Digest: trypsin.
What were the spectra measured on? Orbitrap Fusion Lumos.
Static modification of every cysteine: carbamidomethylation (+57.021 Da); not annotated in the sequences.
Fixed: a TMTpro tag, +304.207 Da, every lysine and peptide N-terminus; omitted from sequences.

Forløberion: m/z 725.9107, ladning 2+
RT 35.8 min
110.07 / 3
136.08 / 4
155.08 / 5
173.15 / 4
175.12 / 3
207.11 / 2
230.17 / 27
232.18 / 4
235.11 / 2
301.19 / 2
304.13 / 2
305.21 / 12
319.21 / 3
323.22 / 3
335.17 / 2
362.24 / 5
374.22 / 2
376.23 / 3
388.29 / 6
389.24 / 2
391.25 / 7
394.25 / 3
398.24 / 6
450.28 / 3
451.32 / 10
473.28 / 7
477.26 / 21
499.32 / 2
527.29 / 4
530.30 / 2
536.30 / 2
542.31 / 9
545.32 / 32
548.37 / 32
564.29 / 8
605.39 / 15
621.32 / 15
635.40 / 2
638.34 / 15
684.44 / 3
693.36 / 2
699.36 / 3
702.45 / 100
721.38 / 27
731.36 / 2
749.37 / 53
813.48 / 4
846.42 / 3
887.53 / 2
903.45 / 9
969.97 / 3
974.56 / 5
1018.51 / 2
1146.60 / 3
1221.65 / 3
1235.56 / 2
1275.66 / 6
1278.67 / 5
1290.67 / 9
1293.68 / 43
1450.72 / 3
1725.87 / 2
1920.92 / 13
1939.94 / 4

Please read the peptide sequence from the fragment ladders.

Charge 2+ and m/z 725.9107 put the neutral mass of the precursor at 1449.807 Da.

y fragments, read from the C-terminus, starting with one water and one proton (19.018):
y1 451.32: +432.30 = K(+304.21)
y2 548.37: +97.05 = P
y3 605.39: +57.02 = G
y4 702.45: +97.06 = P
y6 887.53: +185.08 = perhaps A + N, or G + Q (order unknown)
y7 974.56: +87.03 = S
Subtracting the last y ion from MH+: 476.25 = perhaps D + G, after taking off the terminal +304.21 (order unknown)

Series: b; read from: N-terminus; start: a proton (1.007):
b1 362.24: +361.23 = G with the terminal +304.21
b2 477.26: +115.02 = D
b3 564.29: +87.03 = S
b4 621.32: +57.03 = G
b5 749.37: +128.05 = Q
b6 846.42: +97.05 = P
b7 903.45: +57.03 = G
What is left from the last b ion to MH+ less water: 529.35 = perhaps K(+304.21) + P (order unknown)

With a calculated mass of 1449.807 Da, GDSGQPGPK is the matched peptide.

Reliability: confident
Peak labels: internal PG = 155.08; tag ion = 305.21; b1 = 362.24; y1 = 451.32; b2 = 477.26; a3 = 536.30; y2 = 548.37; b3 = 564.29; y3 = 605.39; b4 = 621.32; y4-H2O = 684.44; y4 = 702.45; a5 = 721.38; b5-H2O = 731.36; b5 = 749.37; y5-NH3 = 813.48; b6 = 846.42; y6 = 887.53; b7 = 903.45; y7 = 974.56